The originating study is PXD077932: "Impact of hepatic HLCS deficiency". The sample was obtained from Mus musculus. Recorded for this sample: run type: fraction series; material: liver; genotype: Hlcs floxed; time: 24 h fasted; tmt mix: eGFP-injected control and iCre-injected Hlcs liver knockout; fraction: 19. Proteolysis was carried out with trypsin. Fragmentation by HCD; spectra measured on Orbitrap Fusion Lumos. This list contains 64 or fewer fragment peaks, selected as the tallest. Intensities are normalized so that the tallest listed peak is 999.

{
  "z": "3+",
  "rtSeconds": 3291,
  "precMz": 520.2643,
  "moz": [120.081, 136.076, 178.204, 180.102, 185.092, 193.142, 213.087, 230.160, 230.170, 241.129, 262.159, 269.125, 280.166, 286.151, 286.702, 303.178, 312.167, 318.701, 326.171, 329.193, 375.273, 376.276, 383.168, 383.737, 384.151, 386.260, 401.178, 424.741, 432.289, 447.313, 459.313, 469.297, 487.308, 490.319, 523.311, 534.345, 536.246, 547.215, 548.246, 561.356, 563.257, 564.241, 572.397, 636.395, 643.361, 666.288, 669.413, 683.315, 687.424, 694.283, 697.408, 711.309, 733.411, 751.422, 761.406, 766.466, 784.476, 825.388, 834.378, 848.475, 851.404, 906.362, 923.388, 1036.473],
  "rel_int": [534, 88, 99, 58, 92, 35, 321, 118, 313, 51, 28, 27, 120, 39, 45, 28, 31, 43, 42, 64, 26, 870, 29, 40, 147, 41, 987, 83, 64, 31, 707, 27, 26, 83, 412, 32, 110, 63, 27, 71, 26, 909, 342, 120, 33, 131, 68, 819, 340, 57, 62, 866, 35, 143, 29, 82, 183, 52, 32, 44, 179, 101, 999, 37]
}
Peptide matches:
#1 REDYFPDLM[+15.9949]K[+229.1629] (prob. 99%)
Modifications: oxidation on M9 and a TMT 6/10/11-plex tag on K10; Molecular formula: C67[13C]4H108N15[15N]O21S; Calculated mass: 1557.7700 Da; Explained intensity: 86%; Backbone bonds with an ion: 8 of 9; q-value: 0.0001; Precursor neutral mass: 1557.771 Da
Matched peaks:
  120.081 F immonium
  136.076 Y immonium
  185.092 int(PD-CO)
  213.087 int(PD)
  230.160 y2-CH4SO++
  230.170 intact tag
  262.159 y2++
  269.125 b2-NH3
  286.151 b2
  286.702 y3-CH4SO++
  318.701 y3++
  326.171 int(PDL)
  376.276 y1
  383.168 b3-H2O
  384.151 b3-NH3
  401.178 b3
  424.741 y5++
  459.313 y2-CH4SO
  523.311 y2
  536.246 a4
  547.215 b4-NH3
  564.241 b4
  572.397 y3-CH4SO
  636.395 y3
  683.315 a5
  687.424 y4-CH4SO
  694.283 b5-NH3
  711.309 b5
  733.411 y4-H2O
  751.422 y4
  784.476 y5-CH4SO
  848.475 y5
  906.362 b7-NH3
  923.388 b7
  1036.473 b8